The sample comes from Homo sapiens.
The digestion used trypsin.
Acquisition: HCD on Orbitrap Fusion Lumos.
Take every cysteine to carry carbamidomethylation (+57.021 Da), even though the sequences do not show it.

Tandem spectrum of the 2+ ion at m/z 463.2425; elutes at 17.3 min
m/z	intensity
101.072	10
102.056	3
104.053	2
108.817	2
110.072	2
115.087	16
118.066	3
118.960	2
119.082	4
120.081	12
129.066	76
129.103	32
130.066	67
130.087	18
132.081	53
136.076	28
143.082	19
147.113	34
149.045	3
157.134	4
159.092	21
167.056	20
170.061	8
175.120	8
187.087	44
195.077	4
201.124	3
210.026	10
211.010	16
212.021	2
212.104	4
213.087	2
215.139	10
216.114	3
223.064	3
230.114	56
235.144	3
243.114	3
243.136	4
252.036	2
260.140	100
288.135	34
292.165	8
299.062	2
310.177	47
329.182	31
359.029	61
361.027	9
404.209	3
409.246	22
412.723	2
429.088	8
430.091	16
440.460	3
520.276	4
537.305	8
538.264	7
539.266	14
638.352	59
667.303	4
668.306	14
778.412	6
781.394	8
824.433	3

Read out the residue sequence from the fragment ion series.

The precursor appears at m/z 463.2425 with charge 2+; its neutral mass is 924.470 Da.

y ladder (C-terminus first), start = water + proton (19.018):
y1 147.113: +128.095 = K
y2 310.177: +163.064 = Y
y3 409.246: +99.069 = V
y4 537.305: +128.059 = Q
y5 638.352: +101.047 = T
y6 824.433: +186.081 = W
Step from the last y ion to MH+: 101.04 = T

The matched sequence, TWTQVYK, has a theoretical mass of 924.471 Da.

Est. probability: 0.99
Fragment assignments: [(147.113, "y1 +K"), (310.177, "y2 +Y"), (409.246, "y3 +V"), (537.305, "y4 +Q"), (638.352, "y5 +T"), (824.433, "y6 +W"), (412.723, "y6++"), (288.135, "b2 +TW"), (129.103, "y1-H2O"), (130.087, "y1-NH3"), (292.165, "y2-H2O"), (520.276, "y4-NH3"), (404.209, "y6-NH3++"), (260.140, "a2"), (329.182, "int. TQV"), (101.072, "imm. Q"), (136.076, "imm. Y"), (159.092, "imm. W")]